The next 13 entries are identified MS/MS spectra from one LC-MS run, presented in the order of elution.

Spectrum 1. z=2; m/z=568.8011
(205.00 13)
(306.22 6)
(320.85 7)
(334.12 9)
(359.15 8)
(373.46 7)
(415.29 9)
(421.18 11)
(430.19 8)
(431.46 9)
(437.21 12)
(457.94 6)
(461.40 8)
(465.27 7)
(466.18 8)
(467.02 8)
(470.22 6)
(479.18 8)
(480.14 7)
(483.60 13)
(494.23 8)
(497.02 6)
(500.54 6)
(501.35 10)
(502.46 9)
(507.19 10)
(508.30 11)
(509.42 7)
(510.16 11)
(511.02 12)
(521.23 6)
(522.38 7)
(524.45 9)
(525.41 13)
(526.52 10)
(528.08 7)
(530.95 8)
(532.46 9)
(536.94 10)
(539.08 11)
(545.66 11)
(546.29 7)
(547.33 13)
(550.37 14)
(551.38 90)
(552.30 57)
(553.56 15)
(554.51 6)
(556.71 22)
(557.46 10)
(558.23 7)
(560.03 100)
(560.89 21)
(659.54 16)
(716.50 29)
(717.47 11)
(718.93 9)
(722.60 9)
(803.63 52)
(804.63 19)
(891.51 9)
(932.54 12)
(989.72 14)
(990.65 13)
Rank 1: FGESGSAAALVK (99%)
Chemical formula: C50H81N13O17 | Error: +0.3 ppm | Backbone bonds with an ion: 7 of 11 | Neutral mass: 1135.588 Da
Assigned peaks:
205.00	b2
306.22	a3
334.12	b3
359.15	y3 or y8^2+
421.18	b4
457.94	y10-H2O^2+
467.02	y10^2+
501.35	y5
547.33	b6-H2O
560.03	precursor-H2O^2+
659.54	y7
716.50	y8
717.47	y8 iso1
803.63	y9
804.63	y9 iso1
891.51	b10
932.54	y10
989.72	y11

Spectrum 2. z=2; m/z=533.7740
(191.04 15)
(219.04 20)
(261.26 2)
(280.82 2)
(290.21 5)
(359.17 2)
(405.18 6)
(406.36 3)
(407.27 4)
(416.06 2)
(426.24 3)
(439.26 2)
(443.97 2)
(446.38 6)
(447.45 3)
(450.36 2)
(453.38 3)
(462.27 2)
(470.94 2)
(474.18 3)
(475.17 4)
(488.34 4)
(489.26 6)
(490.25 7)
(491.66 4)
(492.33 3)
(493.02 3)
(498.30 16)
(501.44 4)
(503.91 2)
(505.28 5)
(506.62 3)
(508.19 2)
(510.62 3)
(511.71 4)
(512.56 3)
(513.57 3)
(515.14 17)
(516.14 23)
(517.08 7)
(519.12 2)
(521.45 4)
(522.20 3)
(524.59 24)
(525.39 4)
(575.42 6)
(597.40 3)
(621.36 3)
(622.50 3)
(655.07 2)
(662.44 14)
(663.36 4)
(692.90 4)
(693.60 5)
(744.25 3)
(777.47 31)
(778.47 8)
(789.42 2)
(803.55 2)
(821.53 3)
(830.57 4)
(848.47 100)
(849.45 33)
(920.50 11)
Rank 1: AFADSESLVK (99%)
Chemical formula: C47H75N11O17 | Error: -0.7 ppm | Backbone bonds with an ion: 8 of 9 | Neutral mass: 1065.533 Da
Assigned peaks:
191.04	a2
219.04	b2
290.21	b3
405.18	b4
446.38	y4
474.18	b5-H2O
492.33	b5
498.30	y9^2+
524.59	precursor-H2O^2+
575.42	y5
621.36	b6
662.44	y6
663.36	y6 iso1
777.47	y7
778.47	y7 iso1
821.53	b8
830.57	y8-H2O
848.47	y8
849.45	y8 iso1
920.50	b9

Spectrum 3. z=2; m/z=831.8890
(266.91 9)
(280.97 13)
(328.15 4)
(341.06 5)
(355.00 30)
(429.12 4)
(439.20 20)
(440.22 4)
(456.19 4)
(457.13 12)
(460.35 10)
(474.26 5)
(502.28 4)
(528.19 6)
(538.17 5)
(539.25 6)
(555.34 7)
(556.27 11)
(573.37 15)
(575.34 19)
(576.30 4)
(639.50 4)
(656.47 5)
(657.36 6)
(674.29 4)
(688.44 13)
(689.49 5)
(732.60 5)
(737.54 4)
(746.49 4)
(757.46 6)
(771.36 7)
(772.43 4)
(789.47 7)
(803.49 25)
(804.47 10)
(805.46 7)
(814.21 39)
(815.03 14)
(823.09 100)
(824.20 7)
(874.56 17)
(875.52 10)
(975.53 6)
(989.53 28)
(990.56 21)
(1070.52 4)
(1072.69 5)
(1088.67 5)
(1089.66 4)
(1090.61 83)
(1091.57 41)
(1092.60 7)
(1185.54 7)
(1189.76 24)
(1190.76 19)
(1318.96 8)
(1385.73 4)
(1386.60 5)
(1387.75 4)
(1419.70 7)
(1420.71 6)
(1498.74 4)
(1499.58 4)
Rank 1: QDTEVTDADIDAEIK (99%)
Chemical formula: C68H111N17O31 | Error: +0.2 ppm | Backbone bonds with an ion: 9 of 14 | Neutral mass: 1661.763 Da
Assigned peaks:
328.15	b3-NH3
456.19	b4-H2O
457.13	b4-NH3
460.35	y4
474.26	b4
555.34	b5-H2O
556.27	b5-NH3
573.37	b5
575.34	y5
576.30	y5 iso1
656.47	b6-H2O
657.36	b6-NH3
674.29	b6
688.44	y6
689.49	y6 iso1
771.36	b7-H2O
789.47	b7
803.49	y7
804.47	y7 iso1
823.09	precursor-H2O^2+
874.56	y8
875.52	y8 iso1
975.53	b9
989.53	y9
990.56	y9 iso1
1070.52	b10-H2O
1072.69	y10-H2O
1088.67	b10
1089.66	b10 iso1
1090.61	y10
1091.57	y10 iso1
1185.54	b11-H2O
1189.76	y11
1190.76	y11 iso1
1385.73	b13-H2O
1386.60	b13-NH3
1387.75	b13-NH3 iso1
1419.70	y13
1420.71	y13 iso1
1498.74	b14-H2O
1499.58	b14-H2O iso1

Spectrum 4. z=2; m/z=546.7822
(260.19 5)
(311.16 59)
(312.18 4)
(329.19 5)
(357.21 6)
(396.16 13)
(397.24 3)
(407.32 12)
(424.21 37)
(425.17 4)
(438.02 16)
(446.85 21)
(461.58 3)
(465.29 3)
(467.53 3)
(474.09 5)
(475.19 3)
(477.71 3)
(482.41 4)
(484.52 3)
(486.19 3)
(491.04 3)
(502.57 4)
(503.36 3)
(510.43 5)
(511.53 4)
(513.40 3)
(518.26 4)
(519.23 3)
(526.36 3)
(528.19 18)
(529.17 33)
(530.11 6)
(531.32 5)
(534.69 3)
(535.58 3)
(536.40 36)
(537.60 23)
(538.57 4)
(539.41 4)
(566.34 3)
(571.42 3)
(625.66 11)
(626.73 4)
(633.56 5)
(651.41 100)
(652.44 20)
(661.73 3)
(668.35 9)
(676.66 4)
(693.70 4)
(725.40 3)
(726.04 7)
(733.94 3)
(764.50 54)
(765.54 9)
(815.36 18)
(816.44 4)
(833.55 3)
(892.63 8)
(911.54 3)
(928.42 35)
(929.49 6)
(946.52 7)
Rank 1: EAQLDEFIK (99%)
Chemical formula: C49H77N11O17 | Error: -0.0 ppm | Backbone bonds with an ion: 6 of 8 | Neutral mass: 1091.550 Da
Assigned peaks:
260.19	y2
311.16	b3-H2O
329.19	b3
407.32	y3
424.21	b4-H2O
438.02	y7-H2O^2+
446.85	y7^2+
536.40	y4
651.41	y5
652.44	y5 iso1
668.35	b6-H2O
764.50	y6
765.54	y6 iso1
815.36	b7-H2O
833.55	b7
892.63	y7
928.42	b8-H2O

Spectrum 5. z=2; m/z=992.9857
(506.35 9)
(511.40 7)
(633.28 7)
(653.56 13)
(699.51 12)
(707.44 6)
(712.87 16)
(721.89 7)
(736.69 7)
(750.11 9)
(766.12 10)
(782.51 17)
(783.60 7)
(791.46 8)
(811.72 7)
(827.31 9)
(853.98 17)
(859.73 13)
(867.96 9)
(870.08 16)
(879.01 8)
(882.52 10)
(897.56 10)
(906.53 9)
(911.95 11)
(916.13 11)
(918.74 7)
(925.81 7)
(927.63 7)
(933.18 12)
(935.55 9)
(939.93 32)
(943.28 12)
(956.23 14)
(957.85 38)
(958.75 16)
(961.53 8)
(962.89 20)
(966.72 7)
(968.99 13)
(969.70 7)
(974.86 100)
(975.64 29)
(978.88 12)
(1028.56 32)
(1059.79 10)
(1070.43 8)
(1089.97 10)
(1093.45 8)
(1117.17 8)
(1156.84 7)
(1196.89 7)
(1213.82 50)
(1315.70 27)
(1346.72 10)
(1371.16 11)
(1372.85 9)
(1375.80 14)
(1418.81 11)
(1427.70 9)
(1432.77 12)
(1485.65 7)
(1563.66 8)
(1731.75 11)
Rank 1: TQSLGALTGQASSDTYWAK (99%)
Chemical formula: C86H133N23O31 | Error: +1.5 ppm | Backbone bonds with an ion: 6 of 18 | Neutral mass: 1983.957 Da
Assigned peaks:
653.56	b7-H2O
750.11	y14^2+
811.72	b9-H2O
957.85	b10 or y8
1028.56	y9
1156.84	y10
1213.82	y11
1418.81	b15
1427.70	y13

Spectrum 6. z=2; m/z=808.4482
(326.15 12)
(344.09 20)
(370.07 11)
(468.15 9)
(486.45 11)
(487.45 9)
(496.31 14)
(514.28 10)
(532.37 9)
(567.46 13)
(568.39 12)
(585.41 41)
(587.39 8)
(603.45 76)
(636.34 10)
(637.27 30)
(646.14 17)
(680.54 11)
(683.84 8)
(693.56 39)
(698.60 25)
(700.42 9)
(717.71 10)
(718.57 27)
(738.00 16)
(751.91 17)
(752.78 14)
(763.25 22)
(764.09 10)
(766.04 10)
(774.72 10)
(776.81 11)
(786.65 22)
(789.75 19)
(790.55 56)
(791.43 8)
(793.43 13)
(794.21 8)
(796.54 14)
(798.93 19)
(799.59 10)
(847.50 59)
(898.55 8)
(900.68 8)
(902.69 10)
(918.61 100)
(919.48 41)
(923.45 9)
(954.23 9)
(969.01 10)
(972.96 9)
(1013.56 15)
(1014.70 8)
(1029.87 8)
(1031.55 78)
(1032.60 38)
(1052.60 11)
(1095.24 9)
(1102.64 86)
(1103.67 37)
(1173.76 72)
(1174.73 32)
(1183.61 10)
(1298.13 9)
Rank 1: TELVAAIAEDAGLSKK (99%)
Chemical formula: C70H122N18O25 | Error: -0.6 ppm | Backbone bonds with an ion: 9 of 15 | Neutral mass: 1614.882 Da
Assigned peaks:
326.15	b3-H2O
486.45	a5
496.31	b5-H2O
514.28	b5
532.37	y5
567.46	b6-H2O
585.41	b6
587.39	y12^2+
603.45	y6
680.54	b7-H2O
693.56	y14^2+
698.60	b7
700.42	y7-H2O
718.57	y7
799.59	precursor-H2O^2+
847.50	y8
898.55	b9
918.61	y9
919.48	y9 iso1
1013.56	b10
1014.70	b10 iso1
1031.55	y10
1032.60	y10 iso1
1102.64	y11
1103.67	y11 iso1
1173.76	y12
1174.73	y12 iso1

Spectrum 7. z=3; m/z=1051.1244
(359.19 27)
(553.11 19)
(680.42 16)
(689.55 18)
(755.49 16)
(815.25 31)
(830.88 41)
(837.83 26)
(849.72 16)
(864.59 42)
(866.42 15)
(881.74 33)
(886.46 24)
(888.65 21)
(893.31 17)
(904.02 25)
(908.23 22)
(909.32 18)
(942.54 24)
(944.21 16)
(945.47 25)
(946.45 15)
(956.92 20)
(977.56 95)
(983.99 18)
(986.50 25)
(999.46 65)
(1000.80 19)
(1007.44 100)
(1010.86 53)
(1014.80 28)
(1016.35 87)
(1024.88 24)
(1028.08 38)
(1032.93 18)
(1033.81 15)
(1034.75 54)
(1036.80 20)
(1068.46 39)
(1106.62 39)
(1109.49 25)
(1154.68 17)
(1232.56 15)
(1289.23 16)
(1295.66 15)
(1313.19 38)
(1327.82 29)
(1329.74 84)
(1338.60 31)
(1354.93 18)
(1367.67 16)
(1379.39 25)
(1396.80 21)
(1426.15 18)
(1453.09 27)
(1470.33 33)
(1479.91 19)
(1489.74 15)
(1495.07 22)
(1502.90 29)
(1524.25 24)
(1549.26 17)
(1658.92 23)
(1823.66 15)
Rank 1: SPDGAVESTGDDLTGGNSDGGDDETLNVDLTK (90%)
Chemical formula: C125H199N35O60 | Error: -2.6 ppm | Backbone bonds with an ion: 11 of 31 | Neutral mass: 3150.351 Da
Assigned peaks:
689.55	y6
830.88	b18^2+
866.42	y17-H2O^2+
886.46	y8-NH3
888.65	b19^2+
904.02	y18^2+
945.47	b21^2+ or y19-H2O^2+
1010.86	y20^2+
1016.35	b11
1068.46	y21^2+
1154.68	y23^2+
1289.23	b27^2+
1313.19	y26^2+
1329.74	b28-H2O^2+
1338.60	b28^2+
1453.09	b30^2+

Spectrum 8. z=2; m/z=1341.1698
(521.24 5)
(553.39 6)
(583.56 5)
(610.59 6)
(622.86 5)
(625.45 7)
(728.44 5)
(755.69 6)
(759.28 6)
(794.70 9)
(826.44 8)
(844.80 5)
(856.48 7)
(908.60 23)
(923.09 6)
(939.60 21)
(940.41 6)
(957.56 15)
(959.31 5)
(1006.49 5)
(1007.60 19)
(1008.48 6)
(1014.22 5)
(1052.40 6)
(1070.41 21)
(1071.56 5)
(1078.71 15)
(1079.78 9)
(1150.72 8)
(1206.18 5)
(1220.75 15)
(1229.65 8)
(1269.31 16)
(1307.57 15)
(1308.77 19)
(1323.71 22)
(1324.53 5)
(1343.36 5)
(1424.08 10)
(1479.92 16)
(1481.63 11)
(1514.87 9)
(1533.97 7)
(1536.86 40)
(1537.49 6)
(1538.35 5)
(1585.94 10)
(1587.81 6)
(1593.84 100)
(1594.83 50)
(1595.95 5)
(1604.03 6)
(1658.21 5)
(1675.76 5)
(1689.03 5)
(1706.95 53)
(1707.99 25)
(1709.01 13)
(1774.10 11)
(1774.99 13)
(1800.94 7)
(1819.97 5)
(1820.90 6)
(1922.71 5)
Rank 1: ALSETSATTIIGGGDSAAAVNQLGYADK (90%)
Chemical formula: C113H185N31O44 | Error: +2.2 ppm | Backbone bonds with an ion: 11 of 27 | Neutral mass: 2680.325 Da
Assigned peaks:
553.39	y5
794.70	y7
908.60	y8
957.56	b10-H2O
1007.60	y9
1008.48	y9 iso1
1078.71	y10
1079.78	y10 iso1
1220.75	y12
1479.92	y15
1514.87	b17-H2O
1536.86	y16
1585.94	b18-H2O
1593.84	y17
1594.83	y17 iso1
1604.03	b18
1689.03	y18-H2O
1706.95	y18
1707.99	y18 iso1
1774.10	b20
1774.99	b20 iso1
1819.97	y19
1820.90	y19 iso1

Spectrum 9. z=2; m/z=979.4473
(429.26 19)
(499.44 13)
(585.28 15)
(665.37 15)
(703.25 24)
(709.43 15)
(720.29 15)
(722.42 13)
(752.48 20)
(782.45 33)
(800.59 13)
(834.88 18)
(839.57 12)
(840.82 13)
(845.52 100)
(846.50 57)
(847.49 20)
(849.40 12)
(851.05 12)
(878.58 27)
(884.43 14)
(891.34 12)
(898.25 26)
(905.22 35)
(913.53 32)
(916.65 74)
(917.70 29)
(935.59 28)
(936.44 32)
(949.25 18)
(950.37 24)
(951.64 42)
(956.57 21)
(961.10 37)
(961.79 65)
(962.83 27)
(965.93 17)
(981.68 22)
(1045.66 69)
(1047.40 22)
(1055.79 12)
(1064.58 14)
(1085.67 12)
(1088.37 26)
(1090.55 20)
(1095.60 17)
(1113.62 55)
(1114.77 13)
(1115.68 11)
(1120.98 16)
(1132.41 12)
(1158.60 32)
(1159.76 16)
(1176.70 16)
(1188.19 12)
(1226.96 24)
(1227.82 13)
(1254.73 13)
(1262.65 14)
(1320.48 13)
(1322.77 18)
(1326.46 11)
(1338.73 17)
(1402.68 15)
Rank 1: YFYYYIEAPEGATNTR (90%)
Chemical formula: C92H124N20O28 | Error: -4.8 ppm | Backbone bonds with an ion: 5 of 15 | Neutral mass: 1956.880 Da
Assigned peaks:
782.45	b5-H2O
845.52	y8
846.50	y8 iso1
898.25	y15^2+
913.53	b6
916.65	y9
917.70	y9 iso1
1045.66	y10
1095.60	b8-H2O
1113.62	b8
1114.77	b8 iso1
1158.60	y11
1159.76	y11 iso1

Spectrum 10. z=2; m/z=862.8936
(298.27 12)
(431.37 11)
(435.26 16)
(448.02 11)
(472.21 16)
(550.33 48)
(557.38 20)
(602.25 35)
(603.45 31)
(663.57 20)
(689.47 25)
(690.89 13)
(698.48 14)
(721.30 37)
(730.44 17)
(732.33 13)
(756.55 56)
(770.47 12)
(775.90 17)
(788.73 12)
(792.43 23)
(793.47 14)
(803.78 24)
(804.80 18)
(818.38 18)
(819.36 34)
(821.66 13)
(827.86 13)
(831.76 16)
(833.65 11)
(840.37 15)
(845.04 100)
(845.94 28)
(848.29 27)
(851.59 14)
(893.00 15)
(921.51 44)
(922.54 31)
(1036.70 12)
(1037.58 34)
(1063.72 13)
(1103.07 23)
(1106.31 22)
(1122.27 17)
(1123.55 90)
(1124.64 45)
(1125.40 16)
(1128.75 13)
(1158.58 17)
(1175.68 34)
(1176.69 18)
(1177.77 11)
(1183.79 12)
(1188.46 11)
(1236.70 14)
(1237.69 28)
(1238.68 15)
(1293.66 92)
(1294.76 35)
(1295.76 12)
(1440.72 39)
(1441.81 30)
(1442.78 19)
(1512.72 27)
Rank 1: NVAFGLSDEEIDMER (99%)
Chemical formula: C72H113N19O28S | Error: +0.2 ppm | Backbone bonds with an ion: 10 of 14 | Neutral mass: 1723.773 Da
Assigned peaks:
435.26	y3
550.33	y4
602.25	b6
689.47	b7
721.30	y12^2+
756.55	y13^2+
792.43	y6
793.47	y6 iso1
921.51	y7
922.54	y7 iso1
1123.55	y9
1124.64	y9 iso1
1158.58	b11-NH3
1175.68	b11
1176.69	b11 iso1
1236.70	y10
1293.66	y11
1294.76	y11 iso1
1440.72	y12
1441.81	y12 iso1

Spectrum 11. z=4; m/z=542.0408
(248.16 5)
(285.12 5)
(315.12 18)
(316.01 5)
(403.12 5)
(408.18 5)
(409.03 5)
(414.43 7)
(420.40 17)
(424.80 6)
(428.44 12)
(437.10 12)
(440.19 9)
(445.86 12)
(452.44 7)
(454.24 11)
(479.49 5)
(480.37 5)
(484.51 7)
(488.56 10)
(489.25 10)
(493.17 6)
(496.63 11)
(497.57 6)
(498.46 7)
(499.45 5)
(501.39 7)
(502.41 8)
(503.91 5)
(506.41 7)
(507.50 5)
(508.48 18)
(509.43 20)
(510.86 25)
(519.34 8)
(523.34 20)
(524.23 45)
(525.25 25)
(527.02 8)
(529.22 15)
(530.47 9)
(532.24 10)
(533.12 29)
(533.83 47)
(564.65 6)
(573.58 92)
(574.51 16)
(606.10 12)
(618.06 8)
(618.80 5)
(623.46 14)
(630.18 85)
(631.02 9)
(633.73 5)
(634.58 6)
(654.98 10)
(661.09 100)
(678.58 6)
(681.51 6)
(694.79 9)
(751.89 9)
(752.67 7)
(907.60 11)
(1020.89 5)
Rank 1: GQLHLNDEIEIVGIKEETK (99%)
Chemical formula: C94H157N25O33 | Error: -1.6 ppm | Backbone bonds with an ion: 9 of 18 | Neutral mass: 2164.134 Da
Assigned peaks:
248.16	y2
420.40	y11^3+
452.44	y8^2+
454.24	b8^2+
489.25	y4-NH3
506.41	y4
510.86	b9^2+
532.24	b5-NH3
533.83	y14-H2O^3+
573.58	y10^2+
630.18	y11^2+
661.09	y17^3+
681.51	b12^2+
694.79	y12^2+
751.89	y13^2+
907.60	b8

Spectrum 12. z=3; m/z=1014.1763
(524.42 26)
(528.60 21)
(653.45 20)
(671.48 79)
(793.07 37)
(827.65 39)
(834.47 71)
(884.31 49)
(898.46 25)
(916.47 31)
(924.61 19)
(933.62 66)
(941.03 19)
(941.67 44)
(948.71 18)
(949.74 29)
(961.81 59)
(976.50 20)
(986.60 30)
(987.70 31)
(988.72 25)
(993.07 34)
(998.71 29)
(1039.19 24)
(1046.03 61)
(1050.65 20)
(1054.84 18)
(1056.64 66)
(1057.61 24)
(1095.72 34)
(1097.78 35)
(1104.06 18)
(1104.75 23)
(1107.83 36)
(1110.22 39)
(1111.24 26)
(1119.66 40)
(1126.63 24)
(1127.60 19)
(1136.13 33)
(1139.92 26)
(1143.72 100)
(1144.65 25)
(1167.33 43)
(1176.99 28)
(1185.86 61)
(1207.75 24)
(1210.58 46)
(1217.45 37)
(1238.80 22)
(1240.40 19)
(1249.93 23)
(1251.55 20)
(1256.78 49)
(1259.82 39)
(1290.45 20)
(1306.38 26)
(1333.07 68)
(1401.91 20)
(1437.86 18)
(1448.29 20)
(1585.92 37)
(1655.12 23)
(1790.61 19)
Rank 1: SLENFDGAVADPALALSILSDNGVFFETK (90%)
Chemical formula: C137H210N32O46 | Error: -0.2 ppm | Backbone bonds with an ion: 14 of 28 | Neutral mass: 3039.507 Da
Assigned peaks:
524.42	y4
653.45	y5-H2O
671.48	y5
793.07	b16^2+
827.65	y7
834.47	b8
884.31	b18-H2O^2+
924.61	y8-NH3
933.62	b9
941.67	y8
949.74	b19^2+
961.81	y18^2+
986.60	b10-H2O
993.07	b20^2+
1050.65	b21^2+
1054.84	y20^2+
1056.64	y9
1057.61	y9 iso1
1104.06	y21^2+
1107.83	b22^2+
1119.66	b11
1126.63	y10-NH3
1127.60	y10-NH3 iso1
1136.13	b23^2+
1139.92	y22^2+
1143.72	y10
1144.65	y10 iso1
1176.99	b24-H2O^2+
1185.86	b24^2+
1238.80	y11-H2O
1256.78	y11
1290.45	y25-H2O^2+
1333.07	b26^2+

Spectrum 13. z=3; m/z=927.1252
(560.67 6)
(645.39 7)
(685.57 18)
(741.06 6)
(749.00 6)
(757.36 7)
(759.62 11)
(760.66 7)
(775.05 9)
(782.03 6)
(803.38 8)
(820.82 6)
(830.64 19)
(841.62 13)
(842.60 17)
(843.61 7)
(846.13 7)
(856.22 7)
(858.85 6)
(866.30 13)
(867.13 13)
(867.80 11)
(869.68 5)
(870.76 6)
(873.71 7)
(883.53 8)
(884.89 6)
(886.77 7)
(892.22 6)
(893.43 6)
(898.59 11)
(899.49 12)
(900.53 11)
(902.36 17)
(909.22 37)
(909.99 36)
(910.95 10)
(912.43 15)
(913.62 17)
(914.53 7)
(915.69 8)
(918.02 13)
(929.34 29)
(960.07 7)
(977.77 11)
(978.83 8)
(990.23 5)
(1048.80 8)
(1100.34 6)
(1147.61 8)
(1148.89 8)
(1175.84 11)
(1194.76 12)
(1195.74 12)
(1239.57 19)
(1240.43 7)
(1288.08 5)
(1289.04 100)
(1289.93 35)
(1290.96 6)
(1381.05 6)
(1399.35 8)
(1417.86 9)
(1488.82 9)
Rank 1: AGIENVSEFDIIEANEAFAAQSVAVGK (90%)
Chemical formula: C122H191N31O43 | Error: -6.3 ppm | Backbone bonds with an ion: 10 of 26 | Neutral mass: 2778.354 Da
Assigned peaks:
560.67	y6
759.62	y8
760.66	y8 iso1
803.38	y16^2+
830.64	y9
902.36	b17^2+
977.77	y10
978.83	y10 iso1
1048.80	y11
1175.84	b11
1194.76	b23-H2O^2+
1239.57	b24^2+
1289.04	b25^2+
1417.86	b13
1488.82	b14

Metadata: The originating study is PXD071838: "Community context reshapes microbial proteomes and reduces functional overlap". Seven gut bacterial species were grown in YCFA medium with wheat straw fiber or fructose as single cultures, pairwise cultures and four-member consortia to test how community partners reshape each species' proteome. Cell pellets and culture supernatants were profiled by GeLC-MS/MS or fractionated shotgun proteomics. Pellets sonicated, supernatant proteins enriched with StrataClean beads; SDS-PAGE lanes cut and in-gel digested (pairwise pellets: S-Trap plus basic pH RP fractionation). C18 nanoLC 100 min gradient, CID on LTQ Orbitrap, Orbitrap Velos Pro or Orbitrap Elite. The digestion used trypsin. Ions fragmented via CID. Fragment m/z values are accurate only to about 0.5.